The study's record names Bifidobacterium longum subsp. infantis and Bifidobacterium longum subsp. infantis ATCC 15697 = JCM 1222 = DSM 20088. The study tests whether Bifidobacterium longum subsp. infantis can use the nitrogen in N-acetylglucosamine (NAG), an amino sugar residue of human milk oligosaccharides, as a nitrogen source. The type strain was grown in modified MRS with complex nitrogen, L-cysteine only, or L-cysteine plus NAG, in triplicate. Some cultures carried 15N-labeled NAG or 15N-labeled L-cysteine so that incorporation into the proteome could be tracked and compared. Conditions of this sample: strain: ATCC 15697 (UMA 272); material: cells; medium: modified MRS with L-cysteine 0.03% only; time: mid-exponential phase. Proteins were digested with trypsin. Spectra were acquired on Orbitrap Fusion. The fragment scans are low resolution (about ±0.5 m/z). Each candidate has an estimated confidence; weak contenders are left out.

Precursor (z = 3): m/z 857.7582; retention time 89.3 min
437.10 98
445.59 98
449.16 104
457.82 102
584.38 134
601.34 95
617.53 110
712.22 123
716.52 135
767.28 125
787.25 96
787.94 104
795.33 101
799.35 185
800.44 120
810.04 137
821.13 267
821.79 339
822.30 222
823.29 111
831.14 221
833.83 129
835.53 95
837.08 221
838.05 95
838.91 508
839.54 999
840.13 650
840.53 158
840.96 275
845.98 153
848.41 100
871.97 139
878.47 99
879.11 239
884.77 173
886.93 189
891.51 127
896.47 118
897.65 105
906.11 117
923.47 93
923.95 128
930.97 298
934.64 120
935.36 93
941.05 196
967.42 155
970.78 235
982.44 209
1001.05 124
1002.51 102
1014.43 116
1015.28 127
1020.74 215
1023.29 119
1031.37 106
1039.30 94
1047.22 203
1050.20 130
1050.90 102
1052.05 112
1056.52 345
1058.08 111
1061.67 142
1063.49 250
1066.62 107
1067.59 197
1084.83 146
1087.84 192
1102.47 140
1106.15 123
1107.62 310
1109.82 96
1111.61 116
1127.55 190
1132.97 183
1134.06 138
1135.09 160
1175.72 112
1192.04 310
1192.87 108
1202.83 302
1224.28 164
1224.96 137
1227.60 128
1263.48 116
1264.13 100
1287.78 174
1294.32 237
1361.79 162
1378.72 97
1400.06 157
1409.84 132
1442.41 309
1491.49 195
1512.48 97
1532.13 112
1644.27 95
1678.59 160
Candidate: AITQAFDVNTYNNVQFQGLNWK
Certainty: good
PTMs: none; Chemical formula: C117H171N31O35; Calculated mass: 2570.2554 Da; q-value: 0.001; Source protein: Extracellular solute-binding protein, family 5 (Blon_2419, B7GP78); Location: 343-364; Species: Bifidobacterium longum
Ions assigned: 970.78 = y(16)²⁺, 1061.67 = b(10), 840.13 = b(15)²⁺, 1002.51 = y(8)-H2O, 617.53 = y(5) or y(10)²⁺